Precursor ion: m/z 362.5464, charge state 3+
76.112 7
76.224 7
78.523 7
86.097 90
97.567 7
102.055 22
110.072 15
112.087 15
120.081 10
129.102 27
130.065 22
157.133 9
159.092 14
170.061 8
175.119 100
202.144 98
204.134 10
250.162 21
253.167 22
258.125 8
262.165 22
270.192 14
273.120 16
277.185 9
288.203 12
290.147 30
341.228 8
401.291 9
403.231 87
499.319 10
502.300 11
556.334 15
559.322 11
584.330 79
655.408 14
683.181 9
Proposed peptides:
#1 LRAWGVLDR (confident)
Modifications: none
Formula: C49H80N16O12
Monoisotopic mass: 1084.6142 Da
Precursor error: +2.9 ppm
Neutral mass: 1084.617 Da
Order not shown by the fragments: L1-R2
Assignments: 86.097 (imm L/I), 112.087 (imm R-NH3), 159.092 (imm W), 175.119 (y1+), 253.167 (b2-NH3+), 258.125 (internal AW), 270.192 (b2+), 273.120 (y2-NH3+), 290.147 (y2+), 341.228 (b3+), 403.231 (y3+), 502.300 (y4+), 556.334 (a5+), 559.322 (y5+), 584.330 (b5+)

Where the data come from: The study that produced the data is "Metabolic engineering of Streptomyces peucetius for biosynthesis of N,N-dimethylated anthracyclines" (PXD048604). The sample originates from Streptomyces peucetius subsp. caesius. The enzyme used for digestion was trypsin. Spectra from Q Exactive HF, fragmentation method HCD.